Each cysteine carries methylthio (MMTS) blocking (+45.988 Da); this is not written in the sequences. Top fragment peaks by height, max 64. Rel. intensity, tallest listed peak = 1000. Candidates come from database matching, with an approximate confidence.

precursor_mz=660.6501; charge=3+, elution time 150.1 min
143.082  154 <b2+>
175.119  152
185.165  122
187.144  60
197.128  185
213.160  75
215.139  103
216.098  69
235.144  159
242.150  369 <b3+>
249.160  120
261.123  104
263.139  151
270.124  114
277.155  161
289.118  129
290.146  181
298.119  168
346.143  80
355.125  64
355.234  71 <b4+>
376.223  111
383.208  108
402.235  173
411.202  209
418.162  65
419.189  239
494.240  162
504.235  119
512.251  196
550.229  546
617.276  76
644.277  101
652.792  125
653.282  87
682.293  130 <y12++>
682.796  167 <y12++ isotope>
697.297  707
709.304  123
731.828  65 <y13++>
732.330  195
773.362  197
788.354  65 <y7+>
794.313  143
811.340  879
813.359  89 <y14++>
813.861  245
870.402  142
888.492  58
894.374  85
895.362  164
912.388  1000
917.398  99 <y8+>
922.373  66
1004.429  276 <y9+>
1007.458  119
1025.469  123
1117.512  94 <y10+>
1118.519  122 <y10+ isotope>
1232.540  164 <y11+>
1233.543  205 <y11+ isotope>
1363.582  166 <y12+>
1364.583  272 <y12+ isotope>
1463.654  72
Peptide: AAVLYVMDLSEQCGHGLK
Match confidence: 99%
Mods: only the fixed ones
Theoretical neutral mass: 1978.9315 Da
Explained intensity: 22%
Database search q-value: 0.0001
Organism: Mus musculus
Observed mass: 1978.928 Da
Stretches of unproven order: Q12-K18

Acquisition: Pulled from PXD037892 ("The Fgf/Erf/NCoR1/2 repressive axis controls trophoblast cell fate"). Species sampled: Mus musculus. The sample: strain: TSGFP trophoblast stem cell line; material: trophoblast stem cells; genotype: Tbl1x-3xFlag overexpression; treatment: PD0325901; dose: 3 µM; extract: anti-FLAG co-immunoprecipitation of nuclear extract, on-bead digest; method: Orbitrap Fusion Lumos. Proteins were digested with trypsin. How were the ions fragmented? By HCD.